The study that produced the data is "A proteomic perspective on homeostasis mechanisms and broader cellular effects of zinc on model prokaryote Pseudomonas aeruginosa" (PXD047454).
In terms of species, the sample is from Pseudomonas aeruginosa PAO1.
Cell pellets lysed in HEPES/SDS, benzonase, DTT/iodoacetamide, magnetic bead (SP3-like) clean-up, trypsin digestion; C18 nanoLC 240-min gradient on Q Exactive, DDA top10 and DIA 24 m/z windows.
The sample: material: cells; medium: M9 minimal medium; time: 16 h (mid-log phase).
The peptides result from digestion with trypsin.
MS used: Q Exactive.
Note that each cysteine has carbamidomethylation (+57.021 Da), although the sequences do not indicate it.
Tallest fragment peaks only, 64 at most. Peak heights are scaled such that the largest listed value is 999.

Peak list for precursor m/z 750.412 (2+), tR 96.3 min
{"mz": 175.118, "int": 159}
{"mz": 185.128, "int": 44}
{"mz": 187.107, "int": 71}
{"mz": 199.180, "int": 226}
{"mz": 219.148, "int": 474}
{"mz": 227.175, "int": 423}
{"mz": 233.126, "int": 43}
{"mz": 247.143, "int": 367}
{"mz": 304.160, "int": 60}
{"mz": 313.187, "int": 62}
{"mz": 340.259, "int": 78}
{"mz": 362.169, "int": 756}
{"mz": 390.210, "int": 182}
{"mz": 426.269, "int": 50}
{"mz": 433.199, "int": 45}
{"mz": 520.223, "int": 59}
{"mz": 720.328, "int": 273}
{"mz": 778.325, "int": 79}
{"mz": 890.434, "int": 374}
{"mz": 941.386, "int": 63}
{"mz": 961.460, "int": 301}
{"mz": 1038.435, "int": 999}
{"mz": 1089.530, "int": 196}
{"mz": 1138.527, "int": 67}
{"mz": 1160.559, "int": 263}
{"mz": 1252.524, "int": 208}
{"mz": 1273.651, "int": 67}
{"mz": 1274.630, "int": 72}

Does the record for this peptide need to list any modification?
No, none to report.

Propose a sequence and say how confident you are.
LLIAQAGLSQDSQR
Reliability: confident, 99%
Not ruled out: n/a

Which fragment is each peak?
* 175.118 = y1 +R
* 390.210 = y3 +SQ
* 720.328 = y6 +SQD
* 890.434 = y8 +GL
* 961.460 = y9 +A
* 1089.530 = y10 +Q
* 1160.559 = y11 +A
* 1273.651 = y12 +I
* 227.175 = b2 +LL
* 340.259 = b3 +I
* 199.180 = a2
* 185.128 = internal IA
* 313.187 = internal IAQ
* 426.269 = internal LIAQ
Another precursor seems to contribute: FVDVPYETDEER, charge 2, m/z 749.84; its peaks: b2 247.143, y2 304.160, b3 362.169, y6 778.325, y7 941.386, y8 1038.435, y10 1252.524